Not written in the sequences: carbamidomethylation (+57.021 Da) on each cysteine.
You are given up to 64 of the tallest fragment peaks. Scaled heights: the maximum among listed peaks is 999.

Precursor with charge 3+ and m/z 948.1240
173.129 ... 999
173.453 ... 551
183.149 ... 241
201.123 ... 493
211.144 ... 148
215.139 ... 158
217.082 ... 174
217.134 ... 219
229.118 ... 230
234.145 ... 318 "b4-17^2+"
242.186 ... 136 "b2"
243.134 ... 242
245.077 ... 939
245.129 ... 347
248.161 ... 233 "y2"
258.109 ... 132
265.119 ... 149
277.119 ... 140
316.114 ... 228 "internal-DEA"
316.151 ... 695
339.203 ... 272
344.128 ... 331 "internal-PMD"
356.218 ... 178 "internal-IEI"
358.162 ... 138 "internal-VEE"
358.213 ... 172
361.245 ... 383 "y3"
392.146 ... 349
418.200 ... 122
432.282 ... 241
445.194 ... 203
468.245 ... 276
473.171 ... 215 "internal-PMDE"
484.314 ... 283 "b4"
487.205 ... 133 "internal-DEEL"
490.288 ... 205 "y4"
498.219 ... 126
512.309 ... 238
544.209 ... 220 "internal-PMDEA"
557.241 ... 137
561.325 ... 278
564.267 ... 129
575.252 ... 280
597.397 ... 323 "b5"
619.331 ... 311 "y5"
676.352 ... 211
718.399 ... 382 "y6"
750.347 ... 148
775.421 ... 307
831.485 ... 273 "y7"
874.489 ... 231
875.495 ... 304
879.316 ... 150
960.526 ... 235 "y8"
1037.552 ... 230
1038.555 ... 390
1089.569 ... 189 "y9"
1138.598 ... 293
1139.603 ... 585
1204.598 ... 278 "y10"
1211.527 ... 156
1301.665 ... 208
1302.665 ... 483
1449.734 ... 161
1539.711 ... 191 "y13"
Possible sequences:
1. LKIEIPMDEAYGDYDEELVEELTK, probability 0.99
Mods: none | Molecular formula: C126H196N26O46S | Precursor mass error: -0.6 ppm | Matched intensity: 29% | Cleavages seen: 13 of 23 | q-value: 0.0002 | Protein match: Peptidyl-prolyl cis-trans isomerase (slyD, D5RCP9) | Location: 59-82 | Species: Fusobacterium nucleatum | Precursor neutral mass: 2841.350 Da
Probably mixed in: SLDEFYTYVVDEATIK, charge 2, m/z 946.96; its peaks: b2 201.123, b3 316.151, y4 432.282, b4 445.194, y5 561.325, y6 676.352, y7 775.421, y8 874.489, y9 1037.552, y10 1138.598, y11 1301.665

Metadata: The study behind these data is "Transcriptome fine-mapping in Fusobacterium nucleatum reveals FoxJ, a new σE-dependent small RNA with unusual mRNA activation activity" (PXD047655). Species sampled: Fusobacterium nucleatum subsp. nucleatum ATCC 23726. Peptides were produced with trypsin as the protease. Instrument: Orbitrap Fusion, HCD.